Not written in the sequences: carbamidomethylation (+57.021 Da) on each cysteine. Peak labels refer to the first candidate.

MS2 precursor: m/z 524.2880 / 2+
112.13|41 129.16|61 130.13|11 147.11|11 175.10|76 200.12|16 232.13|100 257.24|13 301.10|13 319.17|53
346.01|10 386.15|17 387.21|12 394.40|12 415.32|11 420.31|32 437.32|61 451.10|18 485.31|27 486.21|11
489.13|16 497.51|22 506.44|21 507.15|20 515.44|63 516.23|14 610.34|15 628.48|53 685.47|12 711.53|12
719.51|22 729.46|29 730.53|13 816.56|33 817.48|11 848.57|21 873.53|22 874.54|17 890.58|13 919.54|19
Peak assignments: -
What it could be: no peptide assigned
Precursor neutral mass: 1046.561 Da

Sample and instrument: Derived from Homo sapiens. Conditions of this sample: material: skeletal muscle biopsy; clinical group: healthy (no neuromuscular disorder); extract: whole tissue protein lysate, tryptic digest. Enzyme used for proteolysis: trypsin. Instrument: Orbitrap Fusion Lumos; fragmentation: HCD. Fragment m/z values are accurate only to about 0.5.